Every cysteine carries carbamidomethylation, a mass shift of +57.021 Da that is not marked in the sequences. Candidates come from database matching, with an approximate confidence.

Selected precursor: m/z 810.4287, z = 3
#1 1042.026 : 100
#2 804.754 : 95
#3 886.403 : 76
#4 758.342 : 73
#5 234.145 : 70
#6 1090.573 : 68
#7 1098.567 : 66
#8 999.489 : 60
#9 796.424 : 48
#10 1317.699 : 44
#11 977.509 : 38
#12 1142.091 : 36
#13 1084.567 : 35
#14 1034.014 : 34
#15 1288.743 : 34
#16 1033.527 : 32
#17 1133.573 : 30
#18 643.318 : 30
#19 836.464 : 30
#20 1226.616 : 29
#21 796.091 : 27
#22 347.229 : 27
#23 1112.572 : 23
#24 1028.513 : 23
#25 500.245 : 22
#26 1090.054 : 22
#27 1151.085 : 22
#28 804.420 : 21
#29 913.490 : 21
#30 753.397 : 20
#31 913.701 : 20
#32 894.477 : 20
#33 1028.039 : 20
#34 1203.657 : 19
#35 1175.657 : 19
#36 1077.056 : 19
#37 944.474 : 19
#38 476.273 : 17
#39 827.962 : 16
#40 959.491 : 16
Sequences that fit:
* (carb)-ERSQVDQLLNISLREEELSK | 0.99
Mods: carbamylation on the N-terminus | Molecular formula: C101H173N31O38 | Share of listed intensity explained: 70% | Backbone bonds with an ion: 11 of 19 | Protein match: Zinc finger protein 106 (ZNF106, Q9H2Y7) | Protein positions: 1046-1065 | Observed mass: 2428.264 Da | Order not fixed by the main ion series: E1-V5, S12-E16
Matched peaks:
234.15 → y2
347.23 → y3
476.27 → y4
1090.57 → y9
1203.66 → y10
1317.70 → y11
836.46 → y14++
643.32 → b5
758.34 → b6
886.40 → b7
999.49 → b8
500.25 → b8++
1112.57 → b9
1226.62 → b10
977.51 → b16++
1042.03 → b17++
1098.57 → b18++
1142.09 → b19++
827.96 → y14-NH3++
1090.05 → b18-NH3++
1133.57 → b19-NH3++
804.42 → parent-H2O+++
804.75 → parent-NH3+++

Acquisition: organism=Homo sapiens. Sample conditions: strain: U2OS; treatment: hydroxyurea; time: 2 h; extract: His10-SUMO-2 conjugate purification (denaturing). The peptides result from digestion with trypsin. MS/MS fragmentation: HCD.